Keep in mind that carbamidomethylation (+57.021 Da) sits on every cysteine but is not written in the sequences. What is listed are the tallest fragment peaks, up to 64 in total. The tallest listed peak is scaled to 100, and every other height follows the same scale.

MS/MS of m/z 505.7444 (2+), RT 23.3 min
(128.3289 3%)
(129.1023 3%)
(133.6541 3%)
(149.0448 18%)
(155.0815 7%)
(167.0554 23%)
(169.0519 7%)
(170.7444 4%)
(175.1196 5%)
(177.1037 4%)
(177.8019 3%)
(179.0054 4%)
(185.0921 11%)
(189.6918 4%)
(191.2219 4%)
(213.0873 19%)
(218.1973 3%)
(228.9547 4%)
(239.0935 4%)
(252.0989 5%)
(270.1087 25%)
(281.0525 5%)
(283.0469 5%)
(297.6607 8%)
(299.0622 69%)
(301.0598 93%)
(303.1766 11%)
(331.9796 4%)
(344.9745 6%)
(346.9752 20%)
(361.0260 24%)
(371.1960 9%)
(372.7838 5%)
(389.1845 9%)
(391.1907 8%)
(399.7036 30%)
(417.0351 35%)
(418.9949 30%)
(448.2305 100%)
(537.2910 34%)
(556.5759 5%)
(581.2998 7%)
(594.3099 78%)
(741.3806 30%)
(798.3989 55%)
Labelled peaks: 155.08 -> internal PG | 175.12 -> y1 | 185.09 -> a2 | 213.09 -> b2 | 252.10 -> b3-18 | 270.11 -> b3 | 297.66 -> y5^2 | 303.18 -> y2 | 371.20 -> y6^2 | 391.19 -> y7-17^2 | 399.70 -> y7^2 | 448.23 -> y8^2 | 537.29 -> y4 | 594.31 -> y5 | 741.38 -> y6 | 798.40 -> y7
Proposed sequence: DPGFGPHQR
Confidence: very high, 99%
Mods: none
Theoretical neutral mass: 1009.4730 Da
Share of listed intensity explained: 52%
Bond coverage: 7 of 8
From protein: Disintegrin and metalloproteinase domain-containing protein 17 (ADAM17, P78536)
Residues: 23-31
Organism: Homo sapiens
Order not fixed by the main ion series: P6-H7

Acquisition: Sample organism: Homo sapiens. Frag. method: HCD.